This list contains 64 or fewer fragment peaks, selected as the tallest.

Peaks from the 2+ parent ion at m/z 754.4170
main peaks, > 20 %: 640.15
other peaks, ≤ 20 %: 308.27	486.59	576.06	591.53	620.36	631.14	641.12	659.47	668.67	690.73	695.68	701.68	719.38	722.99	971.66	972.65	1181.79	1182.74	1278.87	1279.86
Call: [Carbamidomethyl]-ATPPIPSKPPGGFGK (prob. 40%)
Precursor neutral mass: 1506.819 Da
Marked peaks: y13++ = 640.15 | y10 = 971.66 | y13-H2O++ = 631.14 | y10 M+1 = 972.65 | y7 = 659.47 | y13 = 1278.87 | y13 M+1 = 1279.86 | y10++ = 486.59

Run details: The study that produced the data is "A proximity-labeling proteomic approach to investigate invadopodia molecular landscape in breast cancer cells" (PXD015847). Origin (species): Homo sapiens. Sample conditions: strain: MDA-MB-231; material: cells; extract: avidin pulldown of biotinylated proteins. The digest was prepared with trypsin. Which instrument? LTQ Orbitrap Velos. MS2 resolution: low (0.5 m/z tolerance).